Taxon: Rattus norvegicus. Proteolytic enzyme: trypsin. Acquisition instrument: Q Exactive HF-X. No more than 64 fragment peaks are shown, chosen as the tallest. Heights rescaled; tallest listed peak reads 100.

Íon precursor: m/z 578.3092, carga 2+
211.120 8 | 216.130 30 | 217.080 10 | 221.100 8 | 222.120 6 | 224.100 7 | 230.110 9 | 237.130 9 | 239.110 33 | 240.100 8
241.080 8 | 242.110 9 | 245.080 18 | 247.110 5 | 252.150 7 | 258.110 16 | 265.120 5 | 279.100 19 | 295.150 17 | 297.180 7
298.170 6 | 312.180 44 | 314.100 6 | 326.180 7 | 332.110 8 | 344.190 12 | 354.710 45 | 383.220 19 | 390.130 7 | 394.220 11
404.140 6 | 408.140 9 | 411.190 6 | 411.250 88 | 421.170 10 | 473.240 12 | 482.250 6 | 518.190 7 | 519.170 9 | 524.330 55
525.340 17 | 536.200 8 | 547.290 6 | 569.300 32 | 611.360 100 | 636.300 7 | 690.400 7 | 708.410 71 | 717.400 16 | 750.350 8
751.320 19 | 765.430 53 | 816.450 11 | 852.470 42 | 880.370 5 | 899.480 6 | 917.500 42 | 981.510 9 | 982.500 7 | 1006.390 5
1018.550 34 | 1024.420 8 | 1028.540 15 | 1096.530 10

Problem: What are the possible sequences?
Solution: HTTVAELTQR [99%]

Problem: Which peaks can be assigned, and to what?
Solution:
m/z 211.12: a2
m/z 221.10: b2-H2O
m/z 239.11: b2
m/z 482.25: b9-H2O 2+
m/z 569.30: precursor-H2O 2+
m/z 717.40: y6
m/z 816.45: y7
m/z 899.48: y8-H2O
m/z 917.50: y8
m/z 981.51: b9
m/z 1018.55: y9

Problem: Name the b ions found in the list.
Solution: b2 and b9.

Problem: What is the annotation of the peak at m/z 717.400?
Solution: m/z 717.400 = y6; the last 6 residues (AELTQR), charge 1+.

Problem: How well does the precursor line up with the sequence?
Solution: Error in ppm: -0.5 (calculated m/z 578.3095).